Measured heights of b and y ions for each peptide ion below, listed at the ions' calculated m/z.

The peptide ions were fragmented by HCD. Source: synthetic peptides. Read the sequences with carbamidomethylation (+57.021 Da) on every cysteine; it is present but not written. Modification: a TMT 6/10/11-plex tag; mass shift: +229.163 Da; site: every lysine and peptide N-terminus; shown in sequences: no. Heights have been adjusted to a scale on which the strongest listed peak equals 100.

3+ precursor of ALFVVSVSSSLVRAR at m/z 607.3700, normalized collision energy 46
175.119 28 y1
246.156 7 y2
251.166 2 y4 2+
301.207 30 b1
307.708 2 y5 2+
394.741 2 y7 2+
402.257 2 y3
414.291 55 b2
438.257 3 y8 2+
487.791 1 y9 2+
501.326 2 y4
531.307 4 y10 2+
561.360 100 b3
580.841 2 y11 2+
614.410 2 y5
660.428 58 b4
703.909 2 y13 2+
759.497 13 b5
788.474 4 y7
846.529 7 b6
875.506 7 y8
974.574 2 y9
1061.606 4 y10
1160.675 2 y11

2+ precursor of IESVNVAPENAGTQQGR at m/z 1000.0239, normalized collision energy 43
175.119 28 y1
232.140 12 y2
343.254 64 b1
360.199 12 y3
472.297 84 b2
488.258 8 y4
559.329 84 b3
589.305 4 y5
646.327 12 y6
658.397 36 b4
717.364 12 y7
772.440 100 b5
831.407 23 y8
871.509 33 b6
942.546 23 b7
960.449 3 y9
1057.502 25 y10
1128.539 17 y11
1227.608 10 y12
1341.651 8 y13
1527.751 6 y15
1656.794 3 y16

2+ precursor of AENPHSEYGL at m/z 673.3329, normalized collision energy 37
132.102 2 y1
189.123 5 y2
301.207 6 b1
352.187 7 y3
389.706 55 b5 2+
430.250 20 b2
433.222 74 b6 2+
497.743 52 b7 2+
544.293 100 b3
579.275 8 b8 2+
607.786 9 b9 2+
641.346 14 b4
705.320 1 y6
778.405 10 b5
802.373 2 y7
865.437 2 b6

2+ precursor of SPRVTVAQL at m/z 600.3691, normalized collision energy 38
132.102 8 y1
260.160 12 y2
317.202 25 b1
331.198 5 y3
335.216 3 b4 2+
385.740 15 b5 2+
435.274 18 b6 2+
470.793 45 b7 2+
534.822 100 b8 2+
570.356 3 b3
770.472 7 b5
786.483 1 y7
869.541 10 b6
883.536 25 y8
940.578 19 b7
1068.636 5 b8